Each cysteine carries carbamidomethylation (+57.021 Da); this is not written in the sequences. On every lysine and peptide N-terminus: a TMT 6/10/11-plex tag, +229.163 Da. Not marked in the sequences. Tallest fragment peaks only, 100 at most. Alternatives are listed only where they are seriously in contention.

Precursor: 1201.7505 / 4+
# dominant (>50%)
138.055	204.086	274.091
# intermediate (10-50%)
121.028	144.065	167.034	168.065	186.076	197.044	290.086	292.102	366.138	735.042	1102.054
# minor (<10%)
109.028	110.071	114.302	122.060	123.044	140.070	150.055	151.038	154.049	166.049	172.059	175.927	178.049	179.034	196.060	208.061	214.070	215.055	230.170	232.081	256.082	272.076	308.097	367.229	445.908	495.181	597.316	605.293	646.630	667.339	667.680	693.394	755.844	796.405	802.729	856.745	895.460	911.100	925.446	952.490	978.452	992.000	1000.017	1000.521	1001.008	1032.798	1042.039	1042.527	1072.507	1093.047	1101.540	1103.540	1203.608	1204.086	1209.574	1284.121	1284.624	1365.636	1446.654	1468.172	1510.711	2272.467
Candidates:
- HTEQAEFHVSDNK plus an N-glycan near 2804 Da; its composition is open - 90%
Neutral mass: 4802.973 Da
Fragment ions: 110.071 (H immonium) | 138.055 (ox HexNAc fragment) | 144.065 (ox HexNAc fragment) | 168.065 (ox HexNAc-2H2O) | 186.076 (ox HexNAc-H2O) | 204.086 (ox HexNAc) | 230.170 (cleaved tag) | 274.091 (ox NeuAc-H2O) | 292.102 (ox NeuAc) | 366.138 (ox HexHexNAc) | 367.229 (b1) | 597.316 (b3) | 605.293 (b8^2) | 667.339 (Y0^3) | 667.680 (Y0^3 isotope) | 735.042 (Y1^3) | 796.405 (b5) | 802.729 (Y2^3) | 856.745 (Y3^3) | 925.446 (b6) | 1000.521 (Y0^2) | 1072.507 (b7) | 1102.054 (Y1^2) | 1203.608 (Y2^2) | 1209.574 (b8) | 1284.624 (Y3^2) | 1365.636 (Y4^2) | 1446.654 (Y5^2) | 1510.711 (b11)

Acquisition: Source species: Bos taurus. Sample conditions: strain: Holstein; material: blood plasma. Cleaved with trypsin. MS/MS acquired on Q Exactive Plus.